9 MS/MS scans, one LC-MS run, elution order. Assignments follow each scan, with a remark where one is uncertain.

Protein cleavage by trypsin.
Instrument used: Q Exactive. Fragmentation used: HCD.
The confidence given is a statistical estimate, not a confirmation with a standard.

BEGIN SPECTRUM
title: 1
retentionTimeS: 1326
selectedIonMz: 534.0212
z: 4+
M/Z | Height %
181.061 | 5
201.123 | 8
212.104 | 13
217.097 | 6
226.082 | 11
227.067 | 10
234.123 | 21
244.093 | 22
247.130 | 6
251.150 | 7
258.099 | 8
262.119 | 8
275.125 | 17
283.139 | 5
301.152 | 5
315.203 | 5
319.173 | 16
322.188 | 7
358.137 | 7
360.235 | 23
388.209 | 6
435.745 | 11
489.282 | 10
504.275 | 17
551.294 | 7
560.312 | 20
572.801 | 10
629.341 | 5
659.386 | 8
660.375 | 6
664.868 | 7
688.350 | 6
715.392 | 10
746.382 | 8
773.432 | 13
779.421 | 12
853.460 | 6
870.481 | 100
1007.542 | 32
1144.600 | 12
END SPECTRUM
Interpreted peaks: 360.235 (y2 +K(cam)R), 489.282 (y3 +E), 560.312 (y4 +A), 659.386 (y5 +V), 773.432 (y6 +N), 870.481 (y7 +P), 435.745 (y7^2+), 1007.542 (y8 +H), 504.275 (y8^2+), 1144.600 (y9 +H), 572.801 (y9^2+), 629.341 (y10^2+ +I), 664.868 (y11^2+ +A), 715.392 (y12^2+ +T), 779.421 (y14^2+ +GA), 244.093 (b2 +DQ), 358.137 (b3 +N), 853.460 (y7-NH3), 226.082 (b2-H2O), 227.067 (b2-NH3), 212.104 (int(PN)), 234.123 (int(NF-CO)), 247.130 (int(HH-CO)), 251.150 (int(IH)), 262.119 (int(NF)), 275.125 (int(HH)), 301.152 (int(AGAT)), 322.188 (int(AIH)), 388.209 (int(IHH))
Interpretation: DQNFAGATAIHHPNVAEK(cam)R
Match confidence: 70%

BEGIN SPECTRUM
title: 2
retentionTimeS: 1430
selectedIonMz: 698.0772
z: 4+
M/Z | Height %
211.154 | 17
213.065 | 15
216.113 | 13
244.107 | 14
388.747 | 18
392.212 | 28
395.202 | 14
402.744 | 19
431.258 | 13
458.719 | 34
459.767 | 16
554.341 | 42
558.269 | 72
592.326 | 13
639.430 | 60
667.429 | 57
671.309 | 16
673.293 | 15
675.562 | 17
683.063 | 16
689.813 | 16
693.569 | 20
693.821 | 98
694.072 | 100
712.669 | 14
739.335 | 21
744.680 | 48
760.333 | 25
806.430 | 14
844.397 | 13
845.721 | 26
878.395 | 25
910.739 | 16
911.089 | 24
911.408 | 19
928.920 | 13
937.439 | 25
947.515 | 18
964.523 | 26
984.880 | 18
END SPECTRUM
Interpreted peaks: 395.202 (y3 +YGR), 558.269 (y4 +Y), 673.293 (y5 +D), 760.333 (y6 +S), 458.719 (y7^2+ +R), 878.395 (y25^3+), 554.341 (b5), 667.429 (b6 +L), 402.744 (b7^2+ +H), 431.258 (b8^2+ +G), 459.767 (b9^2+ +G), 937.439 (b19^2+), 744.680 (b22^3+ +RSD), 984.880 (y19-NH3^2+), 928.920 (b19-NH3^2+), 639.430 (a6), 693.569 (precursor-H2O^4+), 693.821 (precursor-NH3^4+), 694.072 (precursor-NH3^4+ iso1)
Interpretation: RVLGQLHGGPSSC(cam)SATGADRSDYYGR and a sodium ion in place of a proton (+21.982 Da), position not fixed by the fragments
Match confidence: 40%

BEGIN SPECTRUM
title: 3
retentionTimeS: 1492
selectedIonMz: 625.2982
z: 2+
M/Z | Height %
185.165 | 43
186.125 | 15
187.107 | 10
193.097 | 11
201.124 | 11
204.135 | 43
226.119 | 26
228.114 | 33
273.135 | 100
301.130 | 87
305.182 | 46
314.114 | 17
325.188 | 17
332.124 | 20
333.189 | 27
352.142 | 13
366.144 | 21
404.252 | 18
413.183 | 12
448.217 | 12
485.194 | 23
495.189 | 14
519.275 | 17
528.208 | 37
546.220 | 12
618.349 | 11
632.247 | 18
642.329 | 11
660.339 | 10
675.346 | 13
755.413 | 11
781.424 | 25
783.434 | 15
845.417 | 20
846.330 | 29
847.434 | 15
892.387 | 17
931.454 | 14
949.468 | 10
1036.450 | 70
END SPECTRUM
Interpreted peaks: 204.135 (y2 +GK), 305.182 (y3 +T), 404.252 (y4 +V), 519.275 (y5 +D), 618.349 (y6 +V), 949.468 (y8 +W(ox)E), 301.130 (b2 +HY), 632.247 (b4 +W(ox)E), 186.125 (y2-H2O), 187.107 (y2-NH3), 931.454 (y8-H2O), 485.194 (b3-H2O), 273.135 (a2), 201.124 (int(VT)), 314.114 (int(W(ox)E-H2O)), 332.124 (int(W(ox)E)), 366.144 (int(YW(ox))), 495.189 (int(YW(ox)E)), 546.220 (int(W(ox)EVD))
Interpretation: HYW(ox)EVDVTGK
Match confidence: 75%

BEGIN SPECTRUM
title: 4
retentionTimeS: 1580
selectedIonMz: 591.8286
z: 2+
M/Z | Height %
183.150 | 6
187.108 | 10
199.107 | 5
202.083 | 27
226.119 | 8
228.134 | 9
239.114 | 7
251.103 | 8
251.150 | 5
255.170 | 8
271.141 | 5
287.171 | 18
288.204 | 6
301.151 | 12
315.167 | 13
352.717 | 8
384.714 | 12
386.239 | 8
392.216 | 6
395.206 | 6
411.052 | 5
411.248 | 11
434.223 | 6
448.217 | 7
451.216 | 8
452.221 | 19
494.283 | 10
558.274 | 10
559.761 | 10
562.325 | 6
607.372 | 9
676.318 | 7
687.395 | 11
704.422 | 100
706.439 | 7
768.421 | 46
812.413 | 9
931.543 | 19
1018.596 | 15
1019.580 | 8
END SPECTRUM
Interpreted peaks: 411.248 (y3 +HVR), 768.421 (y6 +PLM(ox)), 384.714 (y6^2+), 187.108 (b2 +VS), 301.151 (b4 +GG), 494.283 (y4-CH4SO), 607.372 (y5-CH4SO), 704.422 (y6-CH4SO), 352.717 (y6-CH4SO^2+), 931.543 (y9-CH4SO), 226.119 (b3-H2O), 202.083 (int(SGG)), 228.134 (int(GGL)), 315.167 (int(SGGL))
Interpretation: VSGGLPLM(ox)HVR picked at isotope +1
Match confidence: 98%
Modifications: oxidation on M8
Monoisotopic mass: 1180.6387 Da
Explained intensity: 57%
Protein match: Intermembrane lipid transfer protein VPS13C (VPS13C, Q709C8)
Protein positions: 806-816

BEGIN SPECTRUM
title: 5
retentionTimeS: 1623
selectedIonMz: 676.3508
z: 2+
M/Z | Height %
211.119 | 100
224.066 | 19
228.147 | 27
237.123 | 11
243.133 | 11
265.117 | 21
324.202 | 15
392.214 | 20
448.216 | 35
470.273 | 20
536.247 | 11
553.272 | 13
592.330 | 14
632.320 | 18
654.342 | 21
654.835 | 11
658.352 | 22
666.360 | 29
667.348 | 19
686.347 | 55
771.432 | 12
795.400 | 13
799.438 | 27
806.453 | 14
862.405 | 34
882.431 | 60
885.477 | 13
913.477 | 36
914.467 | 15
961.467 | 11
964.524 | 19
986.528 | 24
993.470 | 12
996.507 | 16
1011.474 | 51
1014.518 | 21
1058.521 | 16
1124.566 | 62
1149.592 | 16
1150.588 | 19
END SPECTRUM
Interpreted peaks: 666.360 (y5), 795.400 (y6 +E), 882.431 (y7 +S), 1011.474 (y8 +E), 470.273 (b4), 686.347 (b6 +SE), 885.477 (b8 +AK), 1014.518 (b9 +Q(deam)), 993.470 (y8-H2O), 324.202 (b3-NH3), 996.507 (b9-H2O), 658.352 (a6), 986.528 (a9), 667.348 (precursor-H2O^2+)
Interpretation: IRAESEAKQ(deam)YR
Match confidence: 50%
Lower-ranked matches: LRAESEAKQ(deam)YR, probability 50%
These differ only by I and L, which have the same mass.

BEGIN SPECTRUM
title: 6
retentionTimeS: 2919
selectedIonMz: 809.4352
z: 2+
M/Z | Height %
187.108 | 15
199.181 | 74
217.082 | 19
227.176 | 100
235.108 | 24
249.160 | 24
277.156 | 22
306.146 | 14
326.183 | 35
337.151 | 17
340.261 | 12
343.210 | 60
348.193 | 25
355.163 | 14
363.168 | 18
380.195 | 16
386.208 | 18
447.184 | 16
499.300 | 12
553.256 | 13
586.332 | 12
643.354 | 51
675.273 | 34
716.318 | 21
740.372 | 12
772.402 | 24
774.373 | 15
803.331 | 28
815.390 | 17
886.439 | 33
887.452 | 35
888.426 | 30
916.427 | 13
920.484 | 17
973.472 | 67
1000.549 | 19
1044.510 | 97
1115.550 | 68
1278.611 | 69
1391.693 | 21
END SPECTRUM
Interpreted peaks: 343.210 (y3 +PAR), 499.300 (y5 +GV), 586.332 (y6 +S), 643.354 (y7 +G), 772.402 (y8 +Q(deam)), 886.439 (y9 +N), 973.472 (y10 +S), 1044.510 (y11 +A), 1115.550 (y12 +A), 1278.611 (y13 +Y), 1391.693 (y14 +I), 227.176 (b2 +LL), 340.261 (b3 +I), 326.183 (y3-NH3), 199.181 (a2), 235.108 (int(YA)), 249.160 (int(IY-CO)), 277.156 (int(IY)), 306.146 (int(YAA)), 348.193 (int(IYA))
Interpretation: LLIYAASNQ(deam)GSGVPAR
Match confidence: 95%
Modifications: deamidation on Q9
Monoisotopic mass: 1616.8522 Da
Explained intensity: 69%

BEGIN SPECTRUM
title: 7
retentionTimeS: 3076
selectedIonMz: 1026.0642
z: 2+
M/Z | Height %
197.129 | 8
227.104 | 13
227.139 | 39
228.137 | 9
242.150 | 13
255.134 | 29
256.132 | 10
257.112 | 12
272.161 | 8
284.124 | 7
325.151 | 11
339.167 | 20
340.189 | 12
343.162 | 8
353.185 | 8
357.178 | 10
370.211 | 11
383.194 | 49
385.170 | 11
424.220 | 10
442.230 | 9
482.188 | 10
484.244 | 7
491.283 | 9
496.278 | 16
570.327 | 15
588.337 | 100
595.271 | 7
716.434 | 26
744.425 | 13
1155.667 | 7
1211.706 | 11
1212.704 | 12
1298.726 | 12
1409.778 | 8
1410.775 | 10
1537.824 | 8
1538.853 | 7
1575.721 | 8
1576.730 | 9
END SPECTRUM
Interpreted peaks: 491.283 (y5), 588.337 (y6 +P), 744.425 (y7 +R), 357.178 (b3 +Q(deam)VQ), 570.327 (y6-H2O), 339.167 (b3-H2O), 343.162 (int(PGTS)), 370.211 (int(QLQ)), 442.230 (int(PGTSV))
Interpretation: Q(deam)VQLQQSGPQLVRPGTSVK
Match confidence: 20%
Lower-ranked matches: QVQ(deam)LQQSGPQLVRPGTSVK, probability 20%; QIDRGVTHLNISGLKM(ox)PR, probability 10%

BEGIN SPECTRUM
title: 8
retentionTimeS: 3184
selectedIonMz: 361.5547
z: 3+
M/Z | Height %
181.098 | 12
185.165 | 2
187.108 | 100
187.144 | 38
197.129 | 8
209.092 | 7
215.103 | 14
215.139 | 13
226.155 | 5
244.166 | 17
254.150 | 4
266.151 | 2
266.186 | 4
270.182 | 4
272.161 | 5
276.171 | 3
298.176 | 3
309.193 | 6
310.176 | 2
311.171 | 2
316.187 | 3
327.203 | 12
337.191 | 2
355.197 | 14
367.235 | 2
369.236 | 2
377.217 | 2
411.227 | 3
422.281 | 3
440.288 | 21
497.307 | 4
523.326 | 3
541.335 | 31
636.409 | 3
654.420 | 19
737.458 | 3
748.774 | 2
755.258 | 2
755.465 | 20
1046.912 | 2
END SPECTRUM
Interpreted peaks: 244.166 (y2 +PK), 327.203 (y3 +T(-h2o)), 440.288 (y4 +L), 541.335 (y5 +T), 654.420 (y6 +I), 755.465 (y7 +T), 215.103 (b2 +DV), 226.155 (y2-H2O), 309.193 (y3-H2O), 422.281 (y4-H2O), 523.326 (y5-H2O), 636.409 (y6-H2O), 737.458 (y7-H2O), 310.176 (b3-H2O), 411.227 (b4-H2O), 187.108 (a2), 181.098 (int(T(-h2o)P)), 187.144 (int(LT-CO)), 197.129 (int(LT(-h2o))), 215.139 (int(LT)), 298.176 (int(TLT(-h2o))), 316.187 (int(TIT))
Interpretation: DVLTITLT(-h2o)PK
Match confidence: 90%
Modifications: dehydration on T8
Monoisotopic mass: 1081.6383 Da
Explained intensity: 84%

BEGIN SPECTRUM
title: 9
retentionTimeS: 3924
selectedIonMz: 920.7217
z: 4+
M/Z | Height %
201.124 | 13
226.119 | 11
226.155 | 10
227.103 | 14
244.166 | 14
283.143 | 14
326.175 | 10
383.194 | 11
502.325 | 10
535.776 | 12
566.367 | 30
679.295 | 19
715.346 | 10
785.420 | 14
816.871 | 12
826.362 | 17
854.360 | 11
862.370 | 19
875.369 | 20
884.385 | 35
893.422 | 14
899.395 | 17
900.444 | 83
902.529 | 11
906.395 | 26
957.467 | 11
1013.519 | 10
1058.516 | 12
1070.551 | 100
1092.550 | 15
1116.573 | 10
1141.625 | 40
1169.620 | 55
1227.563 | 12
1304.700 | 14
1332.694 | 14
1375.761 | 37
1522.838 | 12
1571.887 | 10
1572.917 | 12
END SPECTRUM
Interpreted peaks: 502.325 (y4), 902.529 (y8), 1304.700 (y12), 201.124 (b2 +IS), 785.420 (b7), 900.444 (b8 +D), 1013.519 (b9 +L), 1070.551 (b10 +G), 535.776 (b10^2+), 1169.620 (b11 +V), 1332.694 (b12 +Y), 1092.550 (y20-NH3^2+), 1141.625 (a11)
Interpretation: ISRVEAEDLGVYFC(cam)SQSTHVPPTFGGGTK(cam)LEIK
Match confidence: 15%
Lower-ranked matches: ISRVEAEDLGVYFC(cam)SQSTH(cam)VPPTFGGGTKLEIK, probability 15%
Localization is not certain.